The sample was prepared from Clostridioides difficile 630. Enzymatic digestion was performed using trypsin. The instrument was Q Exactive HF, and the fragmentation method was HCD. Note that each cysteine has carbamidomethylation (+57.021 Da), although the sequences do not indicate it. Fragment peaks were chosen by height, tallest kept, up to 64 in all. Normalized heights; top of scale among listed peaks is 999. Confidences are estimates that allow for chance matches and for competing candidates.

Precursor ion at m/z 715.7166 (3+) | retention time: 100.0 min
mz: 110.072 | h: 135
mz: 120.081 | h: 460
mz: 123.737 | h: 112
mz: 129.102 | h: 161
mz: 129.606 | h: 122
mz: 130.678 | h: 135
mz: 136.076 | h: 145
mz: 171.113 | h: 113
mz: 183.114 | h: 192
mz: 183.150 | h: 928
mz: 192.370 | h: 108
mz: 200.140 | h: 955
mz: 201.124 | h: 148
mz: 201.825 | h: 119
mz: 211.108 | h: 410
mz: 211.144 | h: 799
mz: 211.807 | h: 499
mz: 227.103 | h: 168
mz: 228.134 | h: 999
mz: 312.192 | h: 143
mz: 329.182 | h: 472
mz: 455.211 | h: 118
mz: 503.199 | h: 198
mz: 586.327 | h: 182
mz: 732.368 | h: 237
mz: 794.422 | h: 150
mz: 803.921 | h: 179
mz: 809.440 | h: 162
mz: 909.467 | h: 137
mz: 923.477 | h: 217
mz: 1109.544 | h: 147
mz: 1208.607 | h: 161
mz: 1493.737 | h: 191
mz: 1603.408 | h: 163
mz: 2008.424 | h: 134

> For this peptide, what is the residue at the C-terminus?
Lysine, K.

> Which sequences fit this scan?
{"NLTPIIGLDVWEHAYYLK": 0.99}

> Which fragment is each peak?
- 586.327: y_4
- 794.422: y_6
- 923.477: y_7
- 1109.544: y_8
- 1208.607: y_9
- 1493.737: y_12
- 803.921: y_13(2+)
- 228.134: b_2
- 329.182: b_3
- 129.102: y_1-H2O
- 211.108: b_2-NH3
- 200.140: a_2
- 171.113: internal IG
- 183.150: internal PI-CO
- 211.144: internal PI
- 312.192: internal LTP
- 110.072: Imm-H
- 136.076: Imm-Y